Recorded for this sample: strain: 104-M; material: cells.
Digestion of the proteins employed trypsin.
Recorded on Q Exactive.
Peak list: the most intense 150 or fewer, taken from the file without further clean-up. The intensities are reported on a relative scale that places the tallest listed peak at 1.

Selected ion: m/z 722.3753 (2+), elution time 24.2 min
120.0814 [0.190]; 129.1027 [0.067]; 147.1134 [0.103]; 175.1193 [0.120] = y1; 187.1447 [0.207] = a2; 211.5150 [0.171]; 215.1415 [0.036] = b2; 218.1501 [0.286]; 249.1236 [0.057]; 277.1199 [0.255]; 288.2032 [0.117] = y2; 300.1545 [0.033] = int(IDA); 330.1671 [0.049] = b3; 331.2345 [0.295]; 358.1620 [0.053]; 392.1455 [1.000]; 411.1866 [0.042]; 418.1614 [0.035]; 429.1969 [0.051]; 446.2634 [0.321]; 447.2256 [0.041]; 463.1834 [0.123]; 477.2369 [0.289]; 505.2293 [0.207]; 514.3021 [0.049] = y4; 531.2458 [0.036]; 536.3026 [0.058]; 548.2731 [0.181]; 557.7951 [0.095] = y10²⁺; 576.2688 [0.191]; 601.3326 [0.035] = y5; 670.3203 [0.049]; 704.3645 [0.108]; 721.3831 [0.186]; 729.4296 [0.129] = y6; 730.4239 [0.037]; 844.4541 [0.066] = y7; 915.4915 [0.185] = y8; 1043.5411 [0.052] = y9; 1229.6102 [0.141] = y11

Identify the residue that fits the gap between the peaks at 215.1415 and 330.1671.
Measured gap 115.0256 versus residue mass 115.0269: a match to aspartate (D).

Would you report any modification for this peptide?
The answer is no.

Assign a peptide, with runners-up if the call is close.
TIDAQADKSPELR
Certainty: very high, 99%
Next best: none close

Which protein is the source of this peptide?
Uncharacterized protein (BruAb1_1666, Q57BJ9), residues 11 to 23.

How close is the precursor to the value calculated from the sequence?
The error is -0.3 ppm relative to the theoretical m/z of 722.3755.

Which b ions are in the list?
b2 and b3.

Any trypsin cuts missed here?
1, on the C-terminal side of K8.